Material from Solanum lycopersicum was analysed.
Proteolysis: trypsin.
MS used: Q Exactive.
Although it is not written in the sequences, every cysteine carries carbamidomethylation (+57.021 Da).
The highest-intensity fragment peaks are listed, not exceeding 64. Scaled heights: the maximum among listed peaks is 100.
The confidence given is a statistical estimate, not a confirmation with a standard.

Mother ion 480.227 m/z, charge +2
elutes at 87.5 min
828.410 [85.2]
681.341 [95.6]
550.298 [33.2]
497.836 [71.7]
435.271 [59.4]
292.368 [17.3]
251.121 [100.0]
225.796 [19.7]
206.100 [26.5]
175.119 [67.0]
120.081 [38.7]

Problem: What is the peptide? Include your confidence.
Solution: MFMDFLR
Certainty: 0.99

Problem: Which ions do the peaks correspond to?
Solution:
ion	m/z
immonium F	120.081
y1	175.119
a2	251.121
y3	435.271
y4	550.298
y5	681.341
y6	828.410

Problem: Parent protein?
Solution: Apoptosis inhibitor 5 (LOC101253728, A0A3Q7ICN5), residues 208 to 214.

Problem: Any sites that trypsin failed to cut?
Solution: Count: 0.

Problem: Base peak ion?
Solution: m/z 251.121 is due to a2, that is, the first 2 residues (MF), charge 1+, minus CO.

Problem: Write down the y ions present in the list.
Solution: y1, y3, y4, y5 and y6.